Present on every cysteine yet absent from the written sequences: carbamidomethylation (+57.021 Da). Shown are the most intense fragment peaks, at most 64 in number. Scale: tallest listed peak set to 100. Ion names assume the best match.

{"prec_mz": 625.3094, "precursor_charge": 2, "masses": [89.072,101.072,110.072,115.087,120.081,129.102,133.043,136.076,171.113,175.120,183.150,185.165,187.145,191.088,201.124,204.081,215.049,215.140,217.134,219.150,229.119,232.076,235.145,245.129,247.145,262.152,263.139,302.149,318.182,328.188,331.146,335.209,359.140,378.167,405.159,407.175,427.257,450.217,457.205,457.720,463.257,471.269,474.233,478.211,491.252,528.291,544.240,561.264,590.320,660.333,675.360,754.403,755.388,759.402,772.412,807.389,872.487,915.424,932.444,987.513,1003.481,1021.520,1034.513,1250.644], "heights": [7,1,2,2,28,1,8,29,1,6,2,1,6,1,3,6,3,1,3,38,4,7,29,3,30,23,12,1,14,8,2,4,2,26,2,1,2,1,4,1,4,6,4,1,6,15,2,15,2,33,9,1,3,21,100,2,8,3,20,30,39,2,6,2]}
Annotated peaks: 175.120 is y1; 471.269 is y5; 528.291 is y6; 675.360 is y7; 772.412 is y8; 932.444 is y9; 1003.481 is y10; 247.145 is b2; 318.182 is b3; 478.211 is b4; 755.388 is y8-NH3; 915.424 is y9-NH3; 219.150 is a2; 450.217 is a4; 171.113 is int VA; 204.081 is int AC-CO; 217.134 is int PF-CO; 232.076 is int AC; 245.129 is int PF; 302.149 is int PFG; 331.146 is int VAC; 405.159 is int CPF; 120.081 is immonium F; 133.043 is immonium C(cam)
Peptide: FVACPFGPAGAR
Confidence: secure, 99%
Runners-up: none close
PTMs: only the fixed ones
Matched intensity: 52%
Bond coverage: 7 of 11
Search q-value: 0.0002
Source protein: Tyrocidine synthase 3 (tycC3, A0ABY3YY77)
Organism: Streptomyces rimosus
Order taken from the database: F1-V2, P8-A11

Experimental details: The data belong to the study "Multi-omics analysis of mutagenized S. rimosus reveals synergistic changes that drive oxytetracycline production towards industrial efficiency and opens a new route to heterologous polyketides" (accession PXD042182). The material is from Streptomyces rimosus subsp. rimosus. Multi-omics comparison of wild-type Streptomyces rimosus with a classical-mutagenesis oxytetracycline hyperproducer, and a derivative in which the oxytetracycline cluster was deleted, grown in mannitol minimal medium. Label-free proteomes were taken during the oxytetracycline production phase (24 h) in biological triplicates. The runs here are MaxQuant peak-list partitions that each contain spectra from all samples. Enzymatic digestion was performed using trypsin. The instrument was Q Exactive HF. Where isotope peaks gave a fragment's charge, it was converted to its singly charged m/z.